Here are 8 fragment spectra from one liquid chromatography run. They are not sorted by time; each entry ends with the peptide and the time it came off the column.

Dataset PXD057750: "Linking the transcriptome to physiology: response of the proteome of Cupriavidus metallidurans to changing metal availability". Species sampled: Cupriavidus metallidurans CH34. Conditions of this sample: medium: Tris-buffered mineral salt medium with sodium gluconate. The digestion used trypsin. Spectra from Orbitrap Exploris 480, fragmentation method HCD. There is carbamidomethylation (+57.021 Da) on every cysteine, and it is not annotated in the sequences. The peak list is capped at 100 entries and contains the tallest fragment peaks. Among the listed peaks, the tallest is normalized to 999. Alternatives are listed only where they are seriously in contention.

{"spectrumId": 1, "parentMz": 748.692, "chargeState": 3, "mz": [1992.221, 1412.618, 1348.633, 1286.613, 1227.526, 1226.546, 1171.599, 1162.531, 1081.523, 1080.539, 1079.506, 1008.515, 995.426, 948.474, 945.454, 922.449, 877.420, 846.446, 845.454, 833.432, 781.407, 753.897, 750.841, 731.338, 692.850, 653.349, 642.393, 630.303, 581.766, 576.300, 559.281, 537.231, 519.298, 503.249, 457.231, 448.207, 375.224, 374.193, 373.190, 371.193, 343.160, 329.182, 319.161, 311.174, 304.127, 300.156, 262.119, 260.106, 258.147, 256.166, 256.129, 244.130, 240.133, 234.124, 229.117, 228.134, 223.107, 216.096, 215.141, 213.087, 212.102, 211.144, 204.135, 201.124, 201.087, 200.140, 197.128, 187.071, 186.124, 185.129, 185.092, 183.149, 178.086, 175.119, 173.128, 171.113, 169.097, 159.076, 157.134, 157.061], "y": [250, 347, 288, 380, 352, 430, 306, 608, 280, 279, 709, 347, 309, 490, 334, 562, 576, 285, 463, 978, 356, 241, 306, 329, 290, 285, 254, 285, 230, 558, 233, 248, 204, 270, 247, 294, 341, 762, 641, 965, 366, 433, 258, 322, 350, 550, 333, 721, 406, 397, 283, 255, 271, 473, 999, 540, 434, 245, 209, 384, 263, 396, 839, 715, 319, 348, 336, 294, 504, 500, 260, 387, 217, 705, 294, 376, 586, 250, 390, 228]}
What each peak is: 204.14 y2 +GK, 319.16 y3 +D, 448.21 y4 +E, 576.30 y5 +K, 833.43 y8 +GSL, 948.47 y9 +D, 1079.51 y10 +M, 1226.55 y11 +M(+15.99), 1412.62 y13 +SV, 256.17 b3 +AAI, 371.19 b4 +D, 186.12 y2-H2O, 216.10 y4-NH3 2+, 559.28 y5-NH3, 240.13 internal GSL-H2O, 258.15 internal GSL, 300.16 internal AID, 343.16 internal DLN
ID: AAIDLNFSSVM(+15.99)MDGSLKEDGK
Reliability: 0.95
Eluted at 99.3 min

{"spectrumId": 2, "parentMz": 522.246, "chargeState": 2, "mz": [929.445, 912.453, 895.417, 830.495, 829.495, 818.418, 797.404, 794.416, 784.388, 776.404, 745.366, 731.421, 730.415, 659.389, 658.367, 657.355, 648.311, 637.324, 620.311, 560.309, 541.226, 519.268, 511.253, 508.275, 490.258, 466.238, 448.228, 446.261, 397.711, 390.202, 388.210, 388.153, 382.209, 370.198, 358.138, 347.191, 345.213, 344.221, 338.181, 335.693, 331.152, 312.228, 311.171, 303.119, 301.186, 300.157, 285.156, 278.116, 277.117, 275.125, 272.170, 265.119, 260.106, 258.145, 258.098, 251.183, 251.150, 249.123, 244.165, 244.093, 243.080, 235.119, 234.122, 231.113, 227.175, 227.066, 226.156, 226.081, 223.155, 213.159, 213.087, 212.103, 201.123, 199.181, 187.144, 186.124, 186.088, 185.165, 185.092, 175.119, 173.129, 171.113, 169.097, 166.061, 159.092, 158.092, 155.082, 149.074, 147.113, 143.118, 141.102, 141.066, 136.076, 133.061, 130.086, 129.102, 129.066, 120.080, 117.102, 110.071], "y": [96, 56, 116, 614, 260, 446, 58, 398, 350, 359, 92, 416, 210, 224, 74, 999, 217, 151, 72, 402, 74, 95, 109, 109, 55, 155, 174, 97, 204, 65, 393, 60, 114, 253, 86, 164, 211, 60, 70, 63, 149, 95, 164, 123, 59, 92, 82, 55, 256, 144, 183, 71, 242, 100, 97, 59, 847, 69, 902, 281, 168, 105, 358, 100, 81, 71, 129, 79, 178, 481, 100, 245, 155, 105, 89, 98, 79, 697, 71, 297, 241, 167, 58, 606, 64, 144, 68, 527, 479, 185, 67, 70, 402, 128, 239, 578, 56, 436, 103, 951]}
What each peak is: 147.11 y1 +K, 244.17 y2 +P, 345.21 y3 +T, 508.28 y4 +Y, 637.32 y5 +E, 784.39 y6 +F, 912.45 y7 +Q, 260.11 b2 +MQ, 129.10 y1-H2O, 130.09 y1-NH3, 226.16 y2-H2O, 895.42 y7-NH3, 243.08 b2-NH3, 120.08 imm. F, 136.08 imm. Y
ID: MQFEYTPK
Reliability: 0.99
Eluted at 50.8 min

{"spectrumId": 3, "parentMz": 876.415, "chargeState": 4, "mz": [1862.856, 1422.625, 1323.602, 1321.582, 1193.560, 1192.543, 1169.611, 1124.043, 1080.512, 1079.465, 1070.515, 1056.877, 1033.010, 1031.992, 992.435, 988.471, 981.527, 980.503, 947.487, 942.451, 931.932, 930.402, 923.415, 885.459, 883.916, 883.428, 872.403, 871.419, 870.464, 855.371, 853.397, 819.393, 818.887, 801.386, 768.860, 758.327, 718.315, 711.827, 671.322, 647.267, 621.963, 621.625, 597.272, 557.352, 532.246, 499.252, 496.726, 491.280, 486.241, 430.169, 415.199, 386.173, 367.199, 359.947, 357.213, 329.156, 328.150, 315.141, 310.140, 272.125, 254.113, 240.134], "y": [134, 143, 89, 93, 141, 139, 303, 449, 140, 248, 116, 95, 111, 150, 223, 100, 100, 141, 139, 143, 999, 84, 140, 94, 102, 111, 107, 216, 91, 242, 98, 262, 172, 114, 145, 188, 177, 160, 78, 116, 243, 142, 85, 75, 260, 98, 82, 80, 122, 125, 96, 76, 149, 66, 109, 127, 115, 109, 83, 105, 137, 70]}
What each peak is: 532.25 y5, 647.27 y6 +D, 718.32 y7 +A, 855.37 y8 +H, 992.44 y9 +H, 496.73 y9 2+, 1079.47 y10 +S, 1192.54 y11 +L, 1321.58 y12 +E, 1422.63 y13 +T, 711.83 y13 2+, 818.89 y15 2+ +TI, 1862.86 y17 +PE, 931.93 y17 2+, 621.63 y17 3+, 988.47 y18 2+ +L, 1031.99 y19 2+ +S, 1124.04 y21 2+ +PS, 329.16 b3 +AAW, 758.33 b6 +QDW, 871.42 b7 +L, 942.45 b8 +A, 1070.52 b9 +Q, 315.14 y6-H2O 2+, 923.42 y17-NH3 2+, 853.40 b7-H2O, 254.11 internal PSS-H2O, 272.13 internal PSS, 310.14 internal PET-H2O, 328.15 internal PET, 415.20 internal DWL, 430.17 internal WQD, 671.32 internal PETITE, 621.96 y17 3+ iso1, 819.39 y15 2+ iso1
ID: AAWQDWLAQADPSSLPETITELSHHADANDGR
Reliability: 0.99
Eluted at 146.6 min

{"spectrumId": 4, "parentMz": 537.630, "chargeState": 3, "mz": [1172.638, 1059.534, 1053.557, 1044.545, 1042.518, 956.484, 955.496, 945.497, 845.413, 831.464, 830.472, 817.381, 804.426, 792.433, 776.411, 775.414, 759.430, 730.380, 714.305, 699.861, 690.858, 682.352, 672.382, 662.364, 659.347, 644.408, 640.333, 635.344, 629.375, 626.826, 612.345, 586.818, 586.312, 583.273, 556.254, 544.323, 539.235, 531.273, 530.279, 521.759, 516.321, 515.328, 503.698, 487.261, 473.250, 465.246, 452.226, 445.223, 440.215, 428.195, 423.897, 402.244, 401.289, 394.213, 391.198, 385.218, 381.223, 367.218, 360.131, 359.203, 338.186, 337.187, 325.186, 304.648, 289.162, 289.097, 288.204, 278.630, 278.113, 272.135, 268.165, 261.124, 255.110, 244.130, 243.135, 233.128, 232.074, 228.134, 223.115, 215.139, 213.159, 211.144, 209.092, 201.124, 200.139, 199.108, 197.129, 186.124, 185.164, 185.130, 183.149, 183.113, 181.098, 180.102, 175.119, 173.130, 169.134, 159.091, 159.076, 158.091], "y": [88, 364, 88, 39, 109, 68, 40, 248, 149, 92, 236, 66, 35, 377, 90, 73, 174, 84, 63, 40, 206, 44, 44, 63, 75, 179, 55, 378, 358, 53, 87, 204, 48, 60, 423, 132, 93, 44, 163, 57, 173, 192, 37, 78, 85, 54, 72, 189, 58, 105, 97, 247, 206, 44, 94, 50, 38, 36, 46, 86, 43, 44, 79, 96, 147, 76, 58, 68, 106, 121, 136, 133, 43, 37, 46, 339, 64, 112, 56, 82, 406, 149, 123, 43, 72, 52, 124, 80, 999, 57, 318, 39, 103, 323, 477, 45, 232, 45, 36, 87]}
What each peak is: 175.12 y1 +R, 288.20 y2 +L, 401.29 y3 +L, 516.32 y4 +D, 644.41 y5 +K, 759.43 y6 +D, 830.47 y7 +A, 945.50 y8 +D, 473.25 y8 2+, 1059.53 y9 +N, 530.28 y9 2+, 1172.64 y10 +L, 586.82 y10 2+, 635.34 y11 2+ +P, 423.90 y11 3+, 699.86 y12 2+ +E, 213.16 b2 +VL, 158.09 y1-NH3, 1042.52 y9-NH3, 521.76 y9-NH3 2+, 626.83 y11-NH3 2+, 690.86 y12-H2O 2+, 185.16 a2, 325.19 internal PLN, 440.22 internal PLND
ID: VLEPLNDADKDLLR
Reliability: 0.99
Eluted at 83.5 min

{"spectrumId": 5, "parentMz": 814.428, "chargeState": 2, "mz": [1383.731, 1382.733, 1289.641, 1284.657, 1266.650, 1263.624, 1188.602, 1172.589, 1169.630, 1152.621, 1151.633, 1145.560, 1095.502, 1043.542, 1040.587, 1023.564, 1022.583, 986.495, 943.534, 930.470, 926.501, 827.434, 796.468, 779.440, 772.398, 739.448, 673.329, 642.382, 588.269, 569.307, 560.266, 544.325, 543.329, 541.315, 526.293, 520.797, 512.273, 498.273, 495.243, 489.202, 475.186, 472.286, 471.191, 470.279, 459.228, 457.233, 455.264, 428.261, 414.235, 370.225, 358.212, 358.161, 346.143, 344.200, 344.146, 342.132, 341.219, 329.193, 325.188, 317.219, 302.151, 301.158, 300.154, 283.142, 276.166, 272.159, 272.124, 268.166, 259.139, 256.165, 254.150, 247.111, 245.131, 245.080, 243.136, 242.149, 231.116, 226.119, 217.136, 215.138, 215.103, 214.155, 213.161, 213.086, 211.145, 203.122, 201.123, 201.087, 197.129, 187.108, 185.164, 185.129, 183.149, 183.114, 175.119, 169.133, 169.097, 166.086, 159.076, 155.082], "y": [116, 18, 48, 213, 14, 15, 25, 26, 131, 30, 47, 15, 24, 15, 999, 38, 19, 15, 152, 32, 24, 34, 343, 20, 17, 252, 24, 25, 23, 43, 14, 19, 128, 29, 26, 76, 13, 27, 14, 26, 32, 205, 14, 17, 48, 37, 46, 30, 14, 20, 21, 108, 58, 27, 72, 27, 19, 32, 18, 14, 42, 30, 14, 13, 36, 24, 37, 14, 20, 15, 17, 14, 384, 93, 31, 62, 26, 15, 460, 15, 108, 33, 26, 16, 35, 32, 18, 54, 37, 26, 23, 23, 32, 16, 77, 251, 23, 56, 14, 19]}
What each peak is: 175.12 y1 +R, 276.17 y2 +T, 472.29 y4 +PV, 543.33 y5 +A, 739.45 y7 +PV, 370.23 y7 2+, 796.47 y8 +G, 943.53 y9 +F, 1040.59 y10 +P, 520.80 y10 2+, 1169.63 y11 +E, 1284.66 y12 +D, 1383.73 y13 +V, 245.13 b2 +LM, 344.20 b3 +V, 459.23 b4 +D, 588.27 b5 +E, 259.14 y2-NH3, 358.21 y3-NH3, 455.26 y4-NH3, 526.29 y5-NH3, 779.44 y8-NH3, 926.50 y9-NH3, 1022.58 y10-H2O, 1023.56 y10-NH3, 1151.63 y11-H2O, 1266.65 y12-H2O, 217.14 a2, 155.08 internal GP, 169.10 internal AP, 169.13 internal PV-CO, 183.11 internal VT-H2O, 187.11 internal VD-CO, 197.13 internal PV, 201.12 internal VT, 203.12 internal MV-CO, 215.10 internal VD, 231.12 internal MV, 254.15 internal GPV, 268.17 internal PVA, 302.15 internal PFG, 325.19 internal GPVA, 342.13 internal DEP, 344.15 internal VDE, 346.14 internal MVD, 475.19 internal MVDE, 498.27 internal PFGPV, 569.31 internal PFGPVA
ID: LMVDEPFGPVAPVTR
Reliability: 0.99
Eluted at 104.2 min

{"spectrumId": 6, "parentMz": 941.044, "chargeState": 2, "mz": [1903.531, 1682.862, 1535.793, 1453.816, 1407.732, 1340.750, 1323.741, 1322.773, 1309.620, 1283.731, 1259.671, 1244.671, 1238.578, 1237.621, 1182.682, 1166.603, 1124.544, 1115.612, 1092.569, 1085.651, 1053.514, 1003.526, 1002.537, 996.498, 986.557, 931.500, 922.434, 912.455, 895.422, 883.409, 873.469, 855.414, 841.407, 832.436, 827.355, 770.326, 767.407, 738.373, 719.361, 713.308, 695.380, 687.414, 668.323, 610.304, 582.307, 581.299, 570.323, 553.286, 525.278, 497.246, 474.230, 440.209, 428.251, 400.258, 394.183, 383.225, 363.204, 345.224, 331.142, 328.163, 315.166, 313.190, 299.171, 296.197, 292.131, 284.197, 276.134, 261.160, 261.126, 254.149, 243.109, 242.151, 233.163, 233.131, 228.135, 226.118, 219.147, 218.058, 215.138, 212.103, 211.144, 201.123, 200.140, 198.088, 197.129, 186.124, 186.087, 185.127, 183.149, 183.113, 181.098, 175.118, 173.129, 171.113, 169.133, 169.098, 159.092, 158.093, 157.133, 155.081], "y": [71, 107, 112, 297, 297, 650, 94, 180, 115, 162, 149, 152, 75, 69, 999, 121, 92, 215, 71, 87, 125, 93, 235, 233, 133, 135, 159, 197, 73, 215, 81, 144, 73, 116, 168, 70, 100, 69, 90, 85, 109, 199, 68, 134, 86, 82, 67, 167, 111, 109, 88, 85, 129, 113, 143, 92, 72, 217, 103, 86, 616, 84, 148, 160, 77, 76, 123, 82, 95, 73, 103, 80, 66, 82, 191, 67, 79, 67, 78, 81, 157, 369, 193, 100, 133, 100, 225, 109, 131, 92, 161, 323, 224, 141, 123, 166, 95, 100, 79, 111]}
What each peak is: 175.12 y1 +R, 345.22 y3 +AV, 687.41 y6 +LTQ, 873.47 y8 +AD, 986.56 y9 +I, 1182.68 y11 +PV, 1283.73 y12 +T, 1340.75 y13 +G, 201.12 b2 +SL, 315.17 b3 +N, 428.25 b4 +I, 158.09 y1-NH3, 183.11 b2-H2O, 173.13 a2, 400.26 a4, 284.20 internal ILG, 299.17 internal QAV
ID: SLNILGTPVIADLTQAVR
Reliability: 0.99
Eluted at 153.6 min

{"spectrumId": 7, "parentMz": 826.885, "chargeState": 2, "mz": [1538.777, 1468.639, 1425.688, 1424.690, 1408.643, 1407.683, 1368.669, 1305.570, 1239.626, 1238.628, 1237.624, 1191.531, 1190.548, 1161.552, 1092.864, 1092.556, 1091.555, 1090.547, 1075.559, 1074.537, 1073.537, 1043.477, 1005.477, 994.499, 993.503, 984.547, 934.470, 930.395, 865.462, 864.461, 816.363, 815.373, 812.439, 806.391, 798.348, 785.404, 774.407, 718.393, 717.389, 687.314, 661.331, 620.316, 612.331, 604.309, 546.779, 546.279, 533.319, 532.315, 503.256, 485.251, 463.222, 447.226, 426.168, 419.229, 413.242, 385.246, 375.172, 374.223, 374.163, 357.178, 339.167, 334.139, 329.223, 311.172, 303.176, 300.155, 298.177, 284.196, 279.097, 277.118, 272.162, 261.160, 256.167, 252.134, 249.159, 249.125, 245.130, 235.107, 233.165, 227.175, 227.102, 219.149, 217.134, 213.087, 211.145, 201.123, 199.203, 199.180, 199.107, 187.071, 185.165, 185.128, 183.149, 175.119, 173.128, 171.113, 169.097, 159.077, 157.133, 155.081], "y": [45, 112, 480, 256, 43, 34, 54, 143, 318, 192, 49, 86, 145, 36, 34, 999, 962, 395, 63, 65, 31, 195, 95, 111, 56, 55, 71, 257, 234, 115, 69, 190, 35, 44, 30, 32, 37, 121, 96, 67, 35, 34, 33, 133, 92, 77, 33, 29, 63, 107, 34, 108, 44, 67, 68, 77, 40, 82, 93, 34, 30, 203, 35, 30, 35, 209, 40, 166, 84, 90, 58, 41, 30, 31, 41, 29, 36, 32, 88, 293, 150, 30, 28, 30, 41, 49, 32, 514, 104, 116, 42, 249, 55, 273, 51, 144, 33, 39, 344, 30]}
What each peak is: 175.12 y1 +R, 485.25 y3 +FY, 687.31 y5 +SD, 815.37 y6 +Q, 930.40 y7 +D, 1043.48 y8 +L, 1190.55 y9 +F, 1305.57 y10 +D, 1468.64 y11 +Y, 185.13 b2 +AL, 463.22 b4 +YD, 798.35 y6-NH3, 157.13 a2
ID: ALYDFLDQSDFYR
Reliability: 0.99
Probably co-isolated: ILGEFPEFLTEAQR (2+, m/z 825.43): 227.18 b2, 284.20 b3, 303.18 y2, 413.24 b4, 503.26 y4, 604.31 y5, 717.39 y6, 864.46 y7, 993.50 y8, 1090.55 y9, 1237.62 y10
Eluted at 124.3 min

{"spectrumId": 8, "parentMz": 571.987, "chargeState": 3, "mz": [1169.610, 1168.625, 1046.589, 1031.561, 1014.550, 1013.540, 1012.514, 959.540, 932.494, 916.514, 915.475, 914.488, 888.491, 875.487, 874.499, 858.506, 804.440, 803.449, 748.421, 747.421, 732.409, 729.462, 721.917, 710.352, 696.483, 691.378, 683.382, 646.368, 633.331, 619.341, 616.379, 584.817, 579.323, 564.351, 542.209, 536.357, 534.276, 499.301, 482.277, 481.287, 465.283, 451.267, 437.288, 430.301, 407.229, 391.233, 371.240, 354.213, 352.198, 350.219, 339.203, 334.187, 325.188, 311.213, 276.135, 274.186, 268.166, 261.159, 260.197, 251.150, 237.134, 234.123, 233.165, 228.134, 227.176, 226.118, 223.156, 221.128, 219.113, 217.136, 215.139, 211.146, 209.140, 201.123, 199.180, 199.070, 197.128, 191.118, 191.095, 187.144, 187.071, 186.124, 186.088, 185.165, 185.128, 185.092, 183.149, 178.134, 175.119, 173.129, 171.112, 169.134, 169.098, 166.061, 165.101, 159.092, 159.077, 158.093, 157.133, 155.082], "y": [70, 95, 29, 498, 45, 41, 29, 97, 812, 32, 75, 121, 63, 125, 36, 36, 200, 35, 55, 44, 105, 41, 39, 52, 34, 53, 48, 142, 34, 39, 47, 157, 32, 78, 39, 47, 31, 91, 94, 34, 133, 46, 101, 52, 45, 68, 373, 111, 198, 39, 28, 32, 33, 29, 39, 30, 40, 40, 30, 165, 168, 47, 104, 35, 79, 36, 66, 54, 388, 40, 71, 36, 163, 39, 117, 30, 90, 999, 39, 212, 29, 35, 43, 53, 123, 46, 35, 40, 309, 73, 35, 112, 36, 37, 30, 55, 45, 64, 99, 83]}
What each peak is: 175.12 y1 +R, 274.19 y2 +V, 371.24 y3 +P, 186.12 y3 2+, 499.30 y4 +Q, 646.37 y5 +F, 747.42 y6 +T, 804.44 y7 +G, 875.49 y8 +A, 932.49 y9 +G, 1031.56 y10 +V, 1168.63 y11 +H, 584.82 y11 2+, 748.42 y14 2+ +LTL, 219.11 b2 +AF, 683.38 b6, 158.09 y1-NH3, 354.21 y3-NH3, 481.29 y4-H2O, 482.28 y4-NH3, 914.49 y9-H2O, 915.48 y9-NH3, 1013.54 y10-H2O, 1014.55 y10-NH3, 191.12 a2, 159.08 internal GT, 169.13 internal PV-CO, 186.09 internal GAG, 187.14 internal LT-CO, 197.13 internal PV, 209.14 internal HV-CO, 215.14 internal LT, 223.16 internal LH-CO, 226.12 internal QP, 228.13 internal VGA, 233.17 internal FL-CO, 237.13 internal HV, 251.15 internal LH, 261.16 internal FL, 276.14 internal FQ, 325.19 internal QPV, 334.19 internal TLH-H2O, 350.22 internal LHV, 352.20 internal TLH, 451.27 internal TLHV, 465.28 internal LTLH
ID: AFLTLHVGAGTFQPVR
Reliability: 0.99
Eluted at 102.6 min